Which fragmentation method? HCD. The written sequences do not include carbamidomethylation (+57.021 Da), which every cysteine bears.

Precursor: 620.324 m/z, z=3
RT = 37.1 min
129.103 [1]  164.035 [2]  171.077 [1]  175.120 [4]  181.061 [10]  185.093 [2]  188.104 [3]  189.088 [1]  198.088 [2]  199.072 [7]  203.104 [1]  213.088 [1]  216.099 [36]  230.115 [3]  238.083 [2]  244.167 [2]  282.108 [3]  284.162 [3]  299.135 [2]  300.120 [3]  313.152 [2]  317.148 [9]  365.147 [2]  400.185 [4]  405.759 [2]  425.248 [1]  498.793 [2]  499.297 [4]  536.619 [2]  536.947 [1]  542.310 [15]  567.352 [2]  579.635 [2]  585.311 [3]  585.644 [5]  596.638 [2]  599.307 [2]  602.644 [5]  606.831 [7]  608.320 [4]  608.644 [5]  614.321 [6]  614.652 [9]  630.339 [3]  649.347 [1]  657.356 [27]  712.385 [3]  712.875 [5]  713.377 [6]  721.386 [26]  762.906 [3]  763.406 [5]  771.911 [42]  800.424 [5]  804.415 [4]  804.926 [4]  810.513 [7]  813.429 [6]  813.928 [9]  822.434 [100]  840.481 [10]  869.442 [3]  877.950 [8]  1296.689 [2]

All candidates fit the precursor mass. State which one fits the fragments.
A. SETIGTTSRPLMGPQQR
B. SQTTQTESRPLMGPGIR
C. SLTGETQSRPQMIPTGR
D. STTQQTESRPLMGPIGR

Final answer: B, SQTTQTESRPLMGPGIR.

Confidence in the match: near certain
Fragment ions:
175.120,y1
185.093,int TT-H2O
188.104,a2
198.088,b2-H2O
199.072,b2-NH3
203.104,int TT
216.099,b2
230.115,int QT
299.135,b3-H2O
300.120,b3-NH3
317.148,b3
400.185,b4-H2O
425.248,y4-NH3
498.793,y9²⁺
499.297,y5
542.310,y10²⁺
606.831,y11²⁺
614.321,prec-H2O³⁺
614.652,prec-NH3³⁺
630.339,y6
657.356,y12²⁺
712.385,y13-H2O²⁺
712.875,y13-NH3²⁺
713.377,y13-NH3²⁺ iso1
721.386,y13²⁺
762.906,y14-H2O²⁺
771.911,y14²⁺
813.429,y15-H2O²⁺
813.928,y15-NH3²⁺
822.434,y15²⁺
840.481,y8
877.950,y16-NH3²⁺
1296.689,y12-NH3